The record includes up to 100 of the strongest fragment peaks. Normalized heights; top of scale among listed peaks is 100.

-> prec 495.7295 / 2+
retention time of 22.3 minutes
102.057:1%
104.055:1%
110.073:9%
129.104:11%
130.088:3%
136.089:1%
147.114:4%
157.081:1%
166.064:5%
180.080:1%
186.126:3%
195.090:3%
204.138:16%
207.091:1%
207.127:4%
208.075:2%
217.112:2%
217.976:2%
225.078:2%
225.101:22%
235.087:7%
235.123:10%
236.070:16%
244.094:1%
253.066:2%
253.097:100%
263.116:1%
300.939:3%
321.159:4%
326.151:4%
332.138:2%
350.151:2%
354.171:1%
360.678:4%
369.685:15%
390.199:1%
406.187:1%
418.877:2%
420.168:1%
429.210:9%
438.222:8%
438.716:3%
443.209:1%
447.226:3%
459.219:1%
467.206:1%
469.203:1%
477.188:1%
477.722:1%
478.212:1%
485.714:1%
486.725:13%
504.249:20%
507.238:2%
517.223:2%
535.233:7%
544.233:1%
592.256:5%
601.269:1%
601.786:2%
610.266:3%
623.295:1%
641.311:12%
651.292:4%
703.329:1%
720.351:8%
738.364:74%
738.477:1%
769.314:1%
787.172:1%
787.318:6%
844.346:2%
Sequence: DHPHGGGEGK, 99%
Mass error: +13.1 ppm
Matched intensity: 78%
Order not shown by the fragments: D1-H2, G6-E8
Explained peaks:
147.114 y1
204.138 y2
447.226 y5
504.249 y6
641.311 y7
321.159 y7++
738.364 y8
369.685 y8++
253.097 b2
350.151 b3
544.233 b5
787.318 b8
844.346 b9
129.104 y1-H2O
130.088 y1-NH3
186.126 y2-H2O
623.295 y7-H2O
720.351 y8-H2O
360.678 y8-H2O++
235.087 b2-H2O
332.138 b3-H2O
469.203 b4-H2O
769.314 b8-H2O
225.101 a2
486.725 precursor-H2O++
195.090 internal HG
207.127 internal HP-CO
235.123 internal HP
406.187 internal PHGGG
535.233 internal PHGGGE
102.057 Imm-E
110.073 Imm-H

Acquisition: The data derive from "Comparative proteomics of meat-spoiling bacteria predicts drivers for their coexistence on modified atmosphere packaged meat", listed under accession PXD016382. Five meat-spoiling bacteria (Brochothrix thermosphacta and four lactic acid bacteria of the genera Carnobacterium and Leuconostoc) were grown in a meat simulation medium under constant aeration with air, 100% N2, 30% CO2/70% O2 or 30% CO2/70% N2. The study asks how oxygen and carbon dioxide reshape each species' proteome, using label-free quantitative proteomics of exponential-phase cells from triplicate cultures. Conditions of this sample: material: bacterial cells; medium: meat simulation medium; time: exponential growth phase. The peptides result from digestion with trypsin. MS instrument: Q Exactive HF-X | fragmentation: HCD.